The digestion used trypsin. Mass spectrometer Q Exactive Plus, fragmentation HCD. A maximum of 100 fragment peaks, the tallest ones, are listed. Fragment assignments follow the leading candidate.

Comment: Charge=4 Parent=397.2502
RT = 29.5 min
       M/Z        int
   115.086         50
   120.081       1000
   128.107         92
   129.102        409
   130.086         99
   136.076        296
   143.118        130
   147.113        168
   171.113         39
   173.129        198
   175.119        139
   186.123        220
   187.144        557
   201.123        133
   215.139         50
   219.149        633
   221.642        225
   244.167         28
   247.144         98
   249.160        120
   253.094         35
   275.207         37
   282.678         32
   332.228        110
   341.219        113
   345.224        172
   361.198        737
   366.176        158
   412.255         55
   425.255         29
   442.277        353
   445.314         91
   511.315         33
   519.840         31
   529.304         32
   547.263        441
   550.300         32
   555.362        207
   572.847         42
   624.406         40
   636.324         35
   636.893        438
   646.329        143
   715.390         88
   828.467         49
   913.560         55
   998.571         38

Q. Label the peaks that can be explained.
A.
636.893  y12++
129.102  y1-H2O
136.076  imm(Y)
555.362  y11++
173.129  a2
147.113  y1
201.123  b2
332.228  y3
130.086  y1-NH3
445.314  y4
275.207  y2
519.840  y10++

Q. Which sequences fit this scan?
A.
* VTIYAARPGVIIGKK | 99%

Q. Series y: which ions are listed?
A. y1, y2, y3, y4, y10, y11 and y12.